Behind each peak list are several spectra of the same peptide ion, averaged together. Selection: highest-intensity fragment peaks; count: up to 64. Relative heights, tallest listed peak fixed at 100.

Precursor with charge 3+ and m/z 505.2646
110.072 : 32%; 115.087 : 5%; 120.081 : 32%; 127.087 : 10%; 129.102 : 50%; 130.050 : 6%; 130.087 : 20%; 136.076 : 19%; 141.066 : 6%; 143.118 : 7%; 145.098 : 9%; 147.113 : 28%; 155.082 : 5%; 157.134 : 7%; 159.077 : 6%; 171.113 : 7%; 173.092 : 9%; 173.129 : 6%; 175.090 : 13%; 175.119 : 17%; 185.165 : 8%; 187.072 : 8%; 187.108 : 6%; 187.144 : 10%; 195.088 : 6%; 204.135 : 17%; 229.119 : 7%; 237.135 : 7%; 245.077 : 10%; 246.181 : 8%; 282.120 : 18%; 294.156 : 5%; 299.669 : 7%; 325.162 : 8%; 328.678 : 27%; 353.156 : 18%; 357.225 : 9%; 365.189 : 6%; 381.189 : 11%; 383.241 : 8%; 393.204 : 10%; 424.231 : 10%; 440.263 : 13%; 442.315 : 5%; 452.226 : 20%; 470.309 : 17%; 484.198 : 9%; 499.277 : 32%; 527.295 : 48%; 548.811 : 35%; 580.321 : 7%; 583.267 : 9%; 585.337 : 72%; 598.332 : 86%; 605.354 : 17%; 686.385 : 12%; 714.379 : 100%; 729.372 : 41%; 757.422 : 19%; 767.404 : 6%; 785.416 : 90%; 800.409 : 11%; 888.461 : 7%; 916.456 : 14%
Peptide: RISLDEAMASGHVK (confidence 0.99)
PTMs: none
Molecular formula: C63H108N20O21S
Matched intensity: 69%
Bonds covered: 11 of 13
Protein: Phosphoglucomutase (pgm, P36938)
Stretches of unproven order: R1-S3
Fragment annotation:
110.072 : 32% "imm H"; 115.087 : 5% "unknown"; 120.081 : 32% "unknown"; 127.087 : 10% "b2-NH3++"; 129.102 : 50% "y1-H2O"; 130.050 : 6% "unknown"; 130.087 : 20% "y1-NH3"; 136.076 : 19% "unknown"; 141.066 : 6% "internal AS-H2O"; 143.118 : 7% "unknown"; 145.098 : 9% "unknown"; 147.113 : 28% "y1"; 155.082 : 5% "unknown"; 157.134 : 7% "unknown"; 159.077 : 6% "internal AS"; 171.113 : 7% "unknown"; 173.092 : 9% "unknown"; 173.129 : 6% "unknown"; 175.090 : 13% "unknown"; 175.119 : 17% "unknown"; 185.165 : 8% "unknown"; 187.072 : 8% "unknown"; 187.108 : 6% "unknown"; 187.144 : 10% "unknown"; 195.088 : 6% "internal GH"; 204.135 : 17% "unknown"; 229.119 : 7% "internal LD"; 237.135 : 7% "internal HV"; 245.077 : 10% "internal DE"; 246.181 : 8% "y2"; 282.120 : 18% "internal SGH"; 294.156 : 5% "internal GHV"; 299.669 : 7% "y6++"; 325.162 : 8% "unknown"; 328.678 : 27% "unknown"; 353.156 : 18% "internal ASGH"; 357.225 : 9% "b3"; 365.189 : 6% "y7++"; 381.189 : 11% "internal SGHV"; 383.241 : 8% "y3"; 393.204 : 10% "unknown"; 424.231 : 10% "unknown"; 440.263 : 13% "y4"; 442.315 : 5% "a4"; 452.226 : 20% "unknown"; 470.309 : 17% "b4"; 484.198 : 9% "unknown"; 499.277 : 32% "unknown"; 527.295 : 48% "y5"; 548.811 : 35% "unknown"; 580.321 : 7% "y6-H2O"; 583.267 : 9% "unknown"; 585.337 : 72% "b5"; 598.332 : 86% "y6"; 605.354 : 17% "unknown"; 686.385 : 12% "a6"; 714.379 : 100% "b6"; 729.372 : 41% "y7"; 757.422 : 19% "a7"; 767.404 : 6% "b7-H2O"; 785.416 : 90% "b7"; 800.409 : 11% "y8"; 888.461 : 7% "a8"; 916.456 : 14% "b8"

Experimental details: Biological source: Escherichia coli. Fragmentation by HCD.